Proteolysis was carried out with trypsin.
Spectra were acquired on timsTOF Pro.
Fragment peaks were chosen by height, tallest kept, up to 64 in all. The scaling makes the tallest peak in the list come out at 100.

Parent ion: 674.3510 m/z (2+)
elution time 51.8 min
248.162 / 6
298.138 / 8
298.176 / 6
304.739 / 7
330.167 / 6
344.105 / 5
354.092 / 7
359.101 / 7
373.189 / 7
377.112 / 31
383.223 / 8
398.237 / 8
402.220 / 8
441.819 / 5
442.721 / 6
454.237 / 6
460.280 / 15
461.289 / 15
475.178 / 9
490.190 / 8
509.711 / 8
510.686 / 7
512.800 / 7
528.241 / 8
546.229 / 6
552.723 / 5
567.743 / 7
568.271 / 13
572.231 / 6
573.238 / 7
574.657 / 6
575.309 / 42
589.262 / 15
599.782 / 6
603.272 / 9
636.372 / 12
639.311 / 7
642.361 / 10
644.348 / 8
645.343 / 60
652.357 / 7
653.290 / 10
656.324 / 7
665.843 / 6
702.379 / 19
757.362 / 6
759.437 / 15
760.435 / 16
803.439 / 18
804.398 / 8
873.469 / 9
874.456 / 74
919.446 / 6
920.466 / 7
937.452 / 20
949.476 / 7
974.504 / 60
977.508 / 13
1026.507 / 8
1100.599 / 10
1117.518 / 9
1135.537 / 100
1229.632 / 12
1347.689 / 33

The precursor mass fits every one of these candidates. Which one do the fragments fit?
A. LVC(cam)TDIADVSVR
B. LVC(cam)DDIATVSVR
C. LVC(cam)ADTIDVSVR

Option A. Matches (b and y ions) = 8 for A, 4 for B and 5 for C.

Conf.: high, 90%
Ions assigned: 1135.537 = y10, 874.456 = y8, 575.309 = y5, 1347.689 = parent, 377.112 = internal C(cam)TD, 460.280 = y4, 759.437 = y7, 589.262 = b5, 568.271 = y10²⁺, 1117.518 = y10-H2O, 359.101 = internal C(cam)TD-H2O, 373.189 = b3, 330.167 = internal TDI, 665.843 = parent-NH3²⁺